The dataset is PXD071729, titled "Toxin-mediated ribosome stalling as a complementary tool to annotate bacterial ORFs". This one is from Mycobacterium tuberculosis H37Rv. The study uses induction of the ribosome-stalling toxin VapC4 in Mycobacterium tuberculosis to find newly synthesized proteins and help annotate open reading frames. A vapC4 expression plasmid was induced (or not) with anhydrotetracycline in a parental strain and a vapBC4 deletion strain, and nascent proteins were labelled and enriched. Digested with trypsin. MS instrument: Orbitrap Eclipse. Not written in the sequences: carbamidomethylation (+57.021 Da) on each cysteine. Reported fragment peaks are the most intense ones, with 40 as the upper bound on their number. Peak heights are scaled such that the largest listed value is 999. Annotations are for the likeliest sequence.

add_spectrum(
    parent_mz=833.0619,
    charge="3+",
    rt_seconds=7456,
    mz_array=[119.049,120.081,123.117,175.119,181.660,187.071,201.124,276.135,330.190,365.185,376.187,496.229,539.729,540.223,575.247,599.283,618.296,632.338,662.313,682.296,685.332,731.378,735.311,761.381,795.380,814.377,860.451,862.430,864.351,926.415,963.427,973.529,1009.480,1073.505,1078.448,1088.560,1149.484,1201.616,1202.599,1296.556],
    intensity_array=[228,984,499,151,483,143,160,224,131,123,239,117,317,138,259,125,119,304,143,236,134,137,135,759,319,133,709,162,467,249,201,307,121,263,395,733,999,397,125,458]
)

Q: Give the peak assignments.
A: 175.119 = y1 +R | 632.338 = y5 | 761.381 = y6 +E | 860.451 = y7 +V | 973.529 = y8 +L | 1088.560 = y9 +D | 735.311 = b6 | 864.351 = b7 +E | 963.427 = b8 +V | 1078.448 = b9 +D | 539.729 = b9^2 | 1149.484 = b10 +A | 575.247 = b10^2 | 1296.556 = b11 +F | 187.071 = DA internal | 376.187 = FLD internal | 120.081 = imm F

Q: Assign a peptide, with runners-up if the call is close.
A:
1. RGYNEDEVDAFLDLVENELTR | 0.90
Probable co-eluting peptide: QFGESISTFQAVQFMLADMAM[Oxidation]K (3+), giving 276.135 = b2 | 365.185 = y3 | 496.229 = y4 | 662.313 = b6 | 682.296 = y6 | 795.380 = y7 | 926.415 = y8